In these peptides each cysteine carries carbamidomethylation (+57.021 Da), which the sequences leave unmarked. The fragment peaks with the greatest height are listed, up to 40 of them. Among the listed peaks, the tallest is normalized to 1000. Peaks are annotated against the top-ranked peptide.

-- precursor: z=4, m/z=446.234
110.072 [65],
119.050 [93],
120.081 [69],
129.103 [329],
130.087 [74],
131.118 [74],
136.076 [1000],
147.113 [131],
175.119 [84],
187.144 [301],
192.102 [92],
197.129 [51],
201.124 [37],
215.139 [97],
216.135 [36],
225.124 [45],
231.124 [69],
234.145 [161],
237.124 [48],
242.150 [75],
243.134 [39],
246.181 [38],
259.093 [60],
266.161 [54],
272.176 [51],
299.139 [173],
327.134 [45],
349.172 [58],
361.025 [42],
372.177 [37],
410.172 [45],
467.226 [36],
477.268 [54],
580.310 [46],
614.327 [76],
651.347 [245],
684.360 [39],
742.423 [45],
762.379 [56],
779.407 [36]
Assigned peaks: y1 = 147.11, y2 = 234.15, y3 = 349.17, y4 = 477.27, y5 = 614.33, y6 = 742.42, b2 = 327.13, y1-H2O = 129.10, y1-NH3 = 130.09, y2-H2O = 216.14, b3-H2O = 410.17, a2 = 299.14, internal TL-CO = 187.14, internal TL-H2O = 197.13, internal TL = 215.14, internal LE-H2O = 225.12, internal LE = 243.13, internal EE = 259.09, internal KH = 266.16, internal LEE = 372.18, immonium H = 110.07, immonium Y = 136.08
Putative peptide: YYTLEEIQKHKDSK
ID confidence: 99%
PTMs: none
Formula: C80H124N20O26
Calculated mass: 1780.8996 Da
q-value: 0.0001
Taxon: Mus musculus
Measured neutral mass: 1780.907 Da
Likely interfering peptide: LQALYER, 2+, precursor 446.75. Ions: y1 = 175.12, b2 = 242.15, y3 = 467.23, y4 = 580.31, y5 = 651.35, y6 = 779.41

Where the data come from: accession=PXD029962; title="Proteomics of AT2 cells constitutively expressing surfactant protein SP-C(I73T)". Biological source: Mus musculus. AT2 cells isolated, proteins extracted by MPLEx, reduced, alkylated, trypsin digested, C18 desalted; nanoLC (70 cm C18) on Q Exactive HF-X, data-dependent HCD, label-free. Sample conditions: strain: C57BL/6J; material: isolated lung alveolar type 2 cells; genotype: Sftpc I73T knock-in with Emc3 deletion in AT2 cells (I73T/CreERT;Emc3 flox/flox). Digestion was done with trypsin. Note that fragmentation was by HCD.